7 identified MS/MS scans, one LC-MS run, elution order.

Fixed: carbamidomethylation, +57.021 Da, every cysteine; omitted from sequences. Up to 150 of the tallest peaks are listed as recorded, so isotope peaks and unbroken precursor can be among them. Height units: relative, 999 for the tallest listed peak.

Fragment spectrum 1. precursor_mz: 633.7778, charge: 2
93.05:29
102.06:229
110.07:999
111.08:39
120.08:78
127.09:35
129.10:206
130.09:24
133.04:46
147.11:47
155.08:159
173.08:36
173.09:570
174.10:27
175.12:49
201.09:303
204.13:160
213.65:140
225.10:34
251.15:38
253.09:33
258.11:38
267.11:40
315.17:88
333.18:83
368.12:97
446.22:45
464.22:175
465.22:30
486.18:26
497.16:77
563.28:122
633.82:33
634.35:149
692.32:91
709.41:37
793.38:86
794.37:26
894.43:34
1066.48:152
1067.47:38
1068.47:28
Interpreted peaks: y1 +K (147.11), y2 +G (204.13), y3 +E (333.18), y4 +M (464.22), y5 +V (563.28), y6 +E (692.32), y7 +T (793.38), y8 +T (894.43), y10 +GD (1066.48), b2 +AE (201.09), b3 +G (258.11), y1-H2O (129.10), y1-NH3 (130.09), y3-H2O (315.17), a2 (173.09), imm E (102.06), a2 isotope (174.10), y4 isotope (465.22), y7 isotope (794.37), y10 isotope (1067.47)
Top hit: AEGDTTEVMEGK
Confidence: 99%
Also possible: -
Explained intensity: 53%
Bond coverage: 10 of 11
Protein: Integrin beta (DPMN_058430, A0A9D4C1R3)
Taxon: Dreissena polymorpha
Order not fixed by the main ion series: A1-E2

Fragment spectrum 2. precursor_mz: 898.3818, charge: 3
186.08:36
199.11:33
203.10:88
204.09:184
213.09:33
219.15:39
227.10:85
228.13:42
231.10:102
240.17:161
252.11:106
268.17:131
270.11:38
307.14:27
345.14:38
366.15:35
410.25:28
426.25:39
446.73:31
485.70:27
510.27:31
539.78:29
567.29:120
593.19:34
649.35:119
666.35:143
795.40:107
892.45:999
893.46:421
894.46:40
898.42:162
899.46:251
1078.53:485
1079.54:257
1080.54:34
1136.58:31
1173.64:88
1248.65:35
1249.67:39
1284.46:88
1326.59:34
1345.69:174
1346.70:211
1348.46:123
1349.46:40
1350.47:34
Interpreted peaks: y4 (510.27), y5 +G (567.29), y6 +V (666.35), y7 +E (795.40), y8 +P (892.45), y8 2+ (446.73), y9 +W (1078.53), y9 2+ (539.78), y11 +GI (1248.65), y12 +P (1345.69), b2 +NH (252.11), b3 +N (366.15), b11 (1348.46), b11-CH4SO (1284.46), int PE-CO (199.11), int DP (213.09), int PE (227.10), int PGI (268.17), int DPG (270.11), y8 isotope (893.46), y8 2nd isotope (894.46), y9 isotope (1079.54), y9 2nd isotope (1080.54), y12 isotope (1346.70), b11 isotope (1349.46), b11 2nd isotope (1350.47)
Top hit: NHNQM(+15.99)DSM(+15.99)DQDPGIWPEVGYATR
Confidence: 90%
Also possible: -
Explained intensity: 71%
Bond coverage: 10 of 22
Protein: Maltase (DPMN_083432, A0A9D3Y8W0)
Taxon: Dreissena polymorpha
Order not fixed by the main ion series: N1-H2, Q4-D11, G13-I14, Y20-R23

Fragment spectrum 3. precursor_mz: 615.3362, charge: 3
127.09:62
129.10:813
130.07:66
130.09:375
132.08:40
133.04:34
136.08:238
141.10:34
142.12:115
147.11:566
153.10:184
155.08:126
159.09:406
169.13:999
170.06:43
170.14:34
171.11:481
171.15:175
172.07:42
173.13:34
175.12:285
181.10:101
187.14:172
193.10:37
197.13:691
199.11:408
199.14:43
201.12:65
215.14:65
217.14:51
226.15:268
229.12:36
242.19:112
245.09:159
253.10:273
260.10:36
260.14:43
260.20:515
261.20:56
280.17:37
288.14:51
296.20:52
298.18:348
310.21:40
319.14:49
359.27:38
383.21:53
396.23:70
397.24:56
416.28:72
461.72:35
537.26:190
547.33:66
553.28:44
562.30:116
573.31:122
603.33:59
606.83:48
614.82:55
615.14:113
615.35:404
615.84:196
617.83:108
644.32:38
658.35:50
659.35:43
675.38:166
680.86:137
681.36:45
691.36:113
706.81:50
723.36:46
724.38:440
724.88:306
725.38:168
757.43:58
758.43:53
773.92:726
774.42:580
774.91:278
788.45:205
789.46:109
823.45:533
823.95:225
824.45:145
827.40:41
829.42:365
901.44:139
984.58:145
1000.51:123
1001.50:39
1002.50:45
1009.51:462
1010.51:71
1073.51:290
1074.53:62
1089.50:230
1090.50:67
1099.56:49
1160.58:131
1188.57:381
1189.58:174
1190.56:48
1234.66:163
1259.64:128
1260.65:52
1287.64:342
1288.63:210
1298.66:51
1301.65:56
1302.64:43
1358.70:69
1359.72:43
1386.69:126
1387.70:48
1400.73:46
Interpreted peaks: y1 +K (147.11), y2 +L (260.20), y3 +V (359.27), y4 +G (416.28), y5 +M (547.33), y12 2+ (680.86), y13 2+ +S (724.38), y14 2+ +V (773.92), y15 2+ +V (823.45), b2 +TP (199.11), b3 +V (298.18), y1-H2O (129.10), y1-NH3 (130.09), y2-H2O (242.19), b2-H2O (181.10), b3-H2O (280.17), a2 (171.11), int MGV (288.14), int PVV (296.20), y2 isotope (261.20), y12 2+ isotope (681.36), y13 2+ isotope (724.88), y13 2+ 2nd isotope (725.38), y14 2+ isotope (774.42), y15 2+ isotope (823.95), y15 2+ 2nd isotope (824.45)
Top hit: TPVVSSLRVDNEMGVLK
Confidence: 99%
Also possible: -
Explained intensity: 38%
Bond coverage: 9 of 16
Protein: Sushi, von Willebrand factor type A, EGF and pentraxin domain-containing protein 1 (DPMN_153624, A0A9D4J685)
Taxon: Dreissena polymorpha
Order not fixed by the main ion series: T1-P2, S6-E12
Probable co-eluting peptide: LTWM(+15.99)PKPM(+15.99)PELWER, charge 3, m/z 615.97; its peaks: y1 (175.12), b2 (215.14), y4 (603.33), y6 (829.42), y8 (1073.51), y10 (1298.66)

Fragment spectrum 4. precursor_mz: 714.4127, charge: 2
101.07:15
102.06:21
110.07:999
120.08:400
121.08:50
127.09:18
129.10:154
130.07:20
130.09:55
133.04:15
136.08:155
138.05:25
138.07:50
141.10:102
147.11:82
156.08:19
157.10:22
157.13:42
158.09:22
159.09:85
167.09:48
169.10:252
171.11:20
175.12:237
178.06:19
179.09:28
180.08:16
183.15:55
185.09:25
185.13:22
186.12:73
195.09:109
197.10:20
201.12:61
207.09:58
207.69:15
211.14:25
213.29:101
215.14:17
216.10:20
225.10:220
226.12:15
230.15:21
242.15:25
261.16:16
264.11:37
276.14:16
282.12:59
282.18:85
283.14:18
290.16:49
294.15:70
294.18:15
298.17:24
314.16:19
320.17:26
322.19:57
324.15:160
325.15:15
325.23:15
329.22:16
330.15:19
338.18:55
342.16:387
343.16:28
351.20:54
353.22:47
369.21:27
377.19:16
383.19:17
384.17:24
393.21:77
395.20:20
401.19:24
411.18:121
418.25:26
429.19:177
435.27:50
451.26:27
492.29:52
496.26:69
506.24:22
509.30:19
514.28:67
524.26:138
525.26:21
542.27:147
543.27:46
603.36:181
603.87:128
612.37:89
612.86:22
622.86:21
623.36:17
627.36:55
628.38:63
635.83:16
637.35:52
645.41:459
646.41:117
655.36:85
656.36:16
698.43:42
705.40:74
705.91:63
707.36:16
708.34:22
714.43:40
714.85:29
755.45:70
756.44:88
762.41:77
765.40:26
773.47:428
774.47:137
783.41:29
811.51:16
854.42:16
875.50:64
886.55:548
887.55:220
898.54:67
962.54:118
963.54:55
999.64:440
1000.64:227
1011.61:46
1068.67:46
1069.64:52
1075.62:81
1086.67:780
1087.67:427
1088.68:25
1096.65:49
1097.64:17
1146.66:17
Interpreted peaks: y1 +R (175.12), y2 +F (322.19), y3 +L (435.27), y5 +PI (645.41), y6 +Q (773.47), y7 +I (886.55), y8 +L (999.64), y9 +S (1086.67), y10 2+ +H (612.37), b3 +FGH (342.16), b4 +S (429.19), b5 +L (542.27), b6 +I (655.36), b7 +Q (783.41), y1-NH3 (158.09), y3-NH3 (418.25), y5-NH3 (628.38), y6-NH3 (756.44), y9-H2O (1068.67), y9-NH3 (1069.64), y10-H2O 2+ (603.36), b3-H2O (324.15), b4-H2O (411.18), b5-H2O (524.26), b6-H2O (637.35), b7-H2O (765.40), a3 (314.16), a4 (401.19), a5 (514.28), a6 (627.36), prec-H2O 2+ (705.40), int GH-CO (167.09), int PI-CO (183.15), int GH (195.09), int HS-CO (197.10), int SL (201.12), int HS-H2O (207.09), int PI (211.14), int HS (225.10), int QP (226.12), int IQ (242.15), int LF (261.16), int GHS-H2O (264.11), int GHS (282.12), int HSL-H2O (320.17), int HSL (338.18), int GHSL (395.20), int HSLI (451.26), imm Q (101.07), imm H (110.07), imm F (120.08), imm F isotope (121.08), b3-H2O isotope (325.15), b3 isotope (343.16), y5 isotope (646.41), b6 isotope (656.36), prec-H2O 2+ isotope (705.91), y6 isotope (774.47), y7 isotope (887.55), y8 isotope (1000.64), y9 isotope (1087.67), y9 2nd isotope (1088.68)
Top hit: FGHSLIQPILFR
Confidence: 99%
Also possible: -
Explained intensity: 72%
Bond coverage: 9 of 11
Order not fixed by the main ion series: F1-G2, P8-I9
Probable co-eluting peptide: LAPALSLGNVVVM(+15.99)K, charge 2, m/z 714.42; its peaks: y1 (147.11), b2 (185.13), b3 (282.18), y2 (294.15), b4 (353.22), y3 (393.21), y4 (492.29), y8 (875.50), y9 (962.54), y10 (1075.62), y11 (1146.66)

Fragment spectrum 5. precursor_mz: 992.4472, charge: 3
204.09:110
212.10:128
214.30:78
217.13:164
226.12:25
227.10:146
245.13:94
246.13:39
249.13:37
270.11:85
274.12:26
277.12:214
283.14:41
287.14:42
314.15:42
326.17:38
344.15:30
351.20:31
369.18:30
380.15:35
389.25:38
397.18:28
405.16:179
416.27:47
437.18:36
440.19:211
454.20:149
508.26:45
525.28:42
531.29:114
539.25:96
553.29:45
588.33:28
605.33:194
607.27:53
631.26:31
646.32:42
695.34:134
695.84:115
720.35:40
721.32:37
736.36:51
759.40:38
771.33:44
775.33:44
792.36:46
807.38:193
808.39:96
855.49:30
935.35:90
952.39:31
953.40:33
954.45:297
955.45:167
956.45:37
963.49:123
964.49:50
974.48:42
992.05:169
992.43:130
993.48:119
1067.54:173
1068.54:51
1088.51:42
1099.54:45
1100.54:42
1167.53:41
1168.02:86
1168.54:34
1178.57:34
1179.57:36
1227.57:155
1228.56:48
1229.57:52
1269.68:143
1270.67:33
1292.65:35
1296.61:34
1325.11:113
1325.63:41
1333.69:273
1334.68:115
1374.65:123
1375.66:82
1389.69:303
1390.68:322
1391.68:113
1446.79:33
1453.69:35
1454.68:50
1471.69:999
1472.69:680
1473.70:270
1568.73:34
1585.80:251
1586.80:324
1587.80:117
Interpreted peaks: y3 +TLR (389.25), y5 +SE (605.33), y6 +D (720.35), y7 +S (807.38), y8 +F (954.45), y9 +L (1067.54), y10 +C (1227.57), y11 +F (1374.65), y12 +P (1471.69), y12 2+ (736.36), b3 +YTD (380.15), b5 +NL (607.27), b6 +N (721.32), b7 +A (792.36), b8 +C (952.39), y9-H2O 2+ (525.28), y12-H2O (1453.69), y12-NH3 (1454.68), b7-NH3 (775.33), b8-NH3 (935.35), int PNA (283.14), int PFC (405.16), int PNANG (454.20), b8 isotope (953.40), y8 isotope (955.45), y8 2nd isotope (956.45), y9 isotope (1068.54), y10 isotope (1228.56), y10 2nd isotope (1229.57), y11 isotope (1375.66), y12 isotope (1472.69), y12 2nd isotope (1473.70)
Top hit: YTDNLNACPNANGVPFCLFSDSETLR
Confidence: 99%
Also possible: -
Explained intensity: 44%
Bond coverage: 14 of 25
Protein: Uncharacterized protein (DPMN_001921, A0A9D4RQR9)
Taxon: Dreissena polymorpha
Order not fixed by the main ion series: Y1-D3, N4-L5, P9-V14, S22-E23, T24-R26

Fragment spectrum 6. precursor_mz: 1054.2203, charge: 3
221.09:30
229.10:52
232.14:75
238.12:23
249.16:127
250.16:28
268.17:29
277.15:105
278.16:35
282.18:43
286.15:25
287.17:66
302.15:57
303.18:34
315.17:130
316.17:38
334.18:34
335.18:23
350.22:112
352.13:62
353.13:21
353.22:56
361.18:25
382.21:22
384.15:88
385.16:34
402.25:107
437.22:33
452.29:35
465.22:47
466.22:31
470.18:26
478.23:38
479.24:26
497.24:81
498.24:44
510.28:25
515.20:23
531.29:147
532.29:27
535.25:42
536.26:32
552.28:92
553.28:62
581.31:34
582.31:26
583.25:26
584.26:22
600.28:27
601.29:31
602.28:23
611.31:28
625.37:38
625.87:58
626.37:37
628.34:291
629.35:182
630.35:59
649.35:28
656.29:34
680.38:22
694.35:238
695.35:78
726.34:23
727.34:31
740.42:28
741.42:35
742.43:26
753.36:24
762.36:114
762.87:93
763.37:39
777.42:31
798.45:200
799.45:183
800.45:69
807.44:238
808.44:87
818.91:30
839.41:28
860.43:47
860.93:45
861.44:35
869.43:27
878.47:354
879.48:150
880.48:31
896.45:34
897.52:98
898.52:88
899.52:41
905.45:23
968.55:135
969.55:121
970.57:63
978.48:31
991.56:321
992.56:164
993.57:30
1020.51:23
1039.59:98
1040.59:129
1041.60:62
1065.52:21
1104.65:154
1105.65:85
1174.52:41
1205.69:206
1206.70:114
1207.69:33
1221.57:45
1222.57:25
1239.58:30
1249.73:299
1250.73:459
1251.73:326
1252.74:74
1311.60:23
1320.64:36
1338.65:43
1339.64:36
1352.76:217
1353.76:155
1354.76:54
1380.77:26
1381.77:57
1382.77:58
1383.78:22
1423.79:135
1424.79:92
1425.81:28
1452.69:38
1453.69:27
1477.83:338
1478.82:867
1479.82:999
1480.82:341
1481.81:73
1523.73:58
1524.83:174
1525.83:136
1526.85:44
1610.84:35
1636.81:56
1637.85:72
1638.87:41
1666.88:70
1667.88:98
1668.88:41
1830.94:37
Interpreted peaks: y2 +QR (303.18), y3 +V (402.25), y4 +E (531.29), y5 +Y (694.35), y6 +L (807.44), y7 +A (878.47), y8 +I (991.56), y9 +L (1104.65), y10 +T (1205.69), y11 +F (1352.76), y12 +A (1423.79), y13 +T (1524.83), b3 +VIH (350.22), b6 +PAM (649.35), b10 (978.48), b11 +S (1065.52), b13 +SS (1239.58), b14 +V (1338.65), b15 +N (1452.69), b16 +A (1523.73), b16 2+ (762.36), b17 +L (1636.81), b17 2+ (818.91), b18 2+ +T (869.43), y2-NH3 (286.15), b9-H2O 2+ (437.22), b13-H2O (1221.57), b14-H2O (1320.64), b16-H2O 2+ (753.36), b18-H2O 2+ (860.43), b21-NH3 2+ (1020.51), y4 isotope (532.29), y5 isotope (695.35), b16 2+ isotope (762.87), b16 2+ 2nd isotope (763.37), y6 isotope (808.44), b18-H2O 2+ isotope (860.93), b18-H2O 2+ 2nd isotope (861.44), y7 isotope (879.48), y7 2nd isotope (880.48), y8 isotope (992.56), y8 2nd isotope (993.57), y9 isotope (1105.65), y10 isotope (1206.70), y10 2nd isotope (1207.69), b13-H2O isotope (1222.57), y11 isotope (1353.76), y11 2nd isotope (1354.76), y12 isotope (1424.79), b15 isotope (1453.69), y13 isotope (1525.83), y13 2nd isotope (1526.85)
Top hit: VIHPAMQGGSSSSVNALTAFTLIALYEVQR
Confidence: 99%
Also possible: -
Explained intensity: 35%
Bond coverage: 20 of 29
Protein: Uncharacterized protein (DPMN_108715, A0A9D4K9F4)
Taxon: Dreissena polymorpha
Order not fixed by the main ion series: V1-H3, P4-M6, Q7-S10, Q29-R30

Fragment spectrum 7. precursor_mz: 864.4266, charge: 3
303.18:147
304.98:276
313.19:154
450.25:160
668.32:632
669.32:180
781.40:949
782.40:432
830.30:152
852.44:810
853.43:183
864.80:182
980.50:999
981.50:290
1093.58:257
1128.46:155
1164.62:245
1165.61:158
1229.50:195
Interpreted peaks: y3 +GAR (303.18), y4 +F (450.25), y6 +SM (668.32), y7 +L (781.40), y8 +A (852.44), y9 +Q (980.50), y10 +L (1093.58), y11 +A (1164.62), b11 (1128.46), b12 +T (1229.50), int ALQ (313.19), y6 isotope (669.32), y7 isotope (782.40), y9 isotope (981.50)
Top hit: NSFGGFSSTQDTVVALQALSMFGAR
Confidence: 90%
Also possible: -
Explained intensity: 85%
Bond coverage: 10 of 24
Protein: Uncharacterized protein (DPMN_108189, A0A9D4QKP6)
Taxon: Dreissena polymorpha
Order not fixed by the main ion series: N1-D11, S20-M21, G23-R25

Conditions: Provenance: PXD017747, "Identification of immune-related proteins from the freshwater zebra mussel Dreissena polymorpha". Organism: Dreissena polymorpha. The study looks for immune proteins of the zebra mussel Dreissena polymorpha by exposing pooled hemolymph ex vivo for 4 h to the protozoan Cryptosporidium parvum or to RNA poly I:C (a virus mimic), against unexposed controls. Hemocytes and plasma were analysed separately by label-free shotgun proteomics, with five replicates per condition and compartment. Digestion: trypsin. Mass spectrometer used: Q Exactive HF.